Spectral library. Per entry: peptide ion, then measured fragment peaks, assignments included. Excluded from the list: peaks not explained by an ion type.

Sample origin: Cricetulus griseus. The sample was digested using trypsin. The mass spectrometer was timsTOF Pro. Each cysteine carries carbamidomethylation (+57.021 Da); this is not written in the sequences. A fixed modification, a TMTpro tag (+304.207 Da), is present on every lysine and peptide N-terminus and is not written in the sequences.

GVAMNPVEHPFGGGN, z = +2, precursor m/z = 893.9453
(104.054,2) [imm. M] (110.072,15) [imm. H] (120.081,5) [imm. F] (172.072,1) [y2-H2O] (461.308,1) [b2]
(532.341,2) [b3] (548.244,21) [y6] (663.379,4) [b4] (668.842,1) [b10(2+)] (685.303,8) [y7]
(742.379,3) [b11(2+)] (777.425,13) [b5] (827.919,2) [b14(2+)] (1010.466,3) [y10] (1102.582,6) [b8]
(1239.641,3) [b9] (1786.891,100) [p]
Probability: 0.99

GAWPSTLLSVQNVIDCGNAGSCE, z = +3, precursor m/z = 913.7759
(201.123,8) [internal LS] (218.058,9) [internal CG] (243.109,19) [internal QN] (248.070,7) [internal SC] (308.091,17) [y2]
(395.124,24) [y3] (433.274,13) [b2] (452.144,8) [y4] (455.259,8) [internal QNVI] (523.182,8) [y5]
(591.355,17) [a3] (619.349,100) [b3] (716.408,10) [b4] (785.426,7) [b5-H2O] (803.435,22) [b5]
(886.471,75) [b6-H2O] (904.485,53) [b6] (969.302,7) [y9] (999.557,51) [b7-H2O] (1017.570,60) [b7]
(1130.656,49) [b8] (1199.672,33) [b9-H2O] (1217.683,30) [b9] (1298.744,25) [b10-H2O] (1639.919,7) [b13-H2O]
(1657.920,51) [b13]
Probability: 0.99